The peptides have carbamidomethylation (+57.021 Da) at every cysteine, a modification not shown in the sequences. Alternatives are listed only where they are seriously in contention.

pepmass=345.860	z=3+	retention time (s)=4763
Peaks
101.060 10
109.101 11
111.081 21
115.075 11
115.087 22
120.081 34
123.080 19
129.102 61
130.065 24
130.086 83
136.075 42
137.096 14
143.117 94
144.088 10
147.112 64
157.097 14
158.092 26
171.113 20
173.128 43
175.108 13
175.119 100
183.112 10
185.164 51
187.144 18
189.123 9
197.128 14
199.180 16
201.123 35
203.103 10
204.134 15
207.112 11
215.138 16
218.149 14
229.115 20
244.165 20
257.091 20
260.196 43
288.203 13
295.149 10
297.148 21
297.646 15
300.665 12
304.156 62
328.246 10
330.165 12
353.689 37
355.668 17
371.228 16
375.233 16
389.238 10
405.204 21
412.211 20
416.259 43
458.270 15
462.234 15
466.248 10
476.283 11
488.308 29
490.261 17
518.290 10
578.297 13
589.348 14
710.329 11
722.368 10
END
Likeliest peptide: VILVCFER 0.70
Neutral mass: 1034.558 Da
Explained peaks:
  175.119 y1
  710.329 y5
  355.668 y5++
  412.211 y6++
  158.092 y1-NH3
  185.164 a2
  518.290 precursor++
  120.081 imm(F)

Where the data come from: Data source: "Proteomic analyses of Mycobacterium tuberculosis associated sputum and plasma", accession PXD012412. The study covers Mycobacterium tuberculosis and Homo sapiens. Proteomic survey of sputum and blood plasma from people with active tuberculosis, latent tuberculosis and healthy individuals, aiming to find biomarkers that distinguish infection outcomes. Sample conditions: extract: FASP tryptic digest. enzyme=trypsin. Measured on Q Exactive (HCD).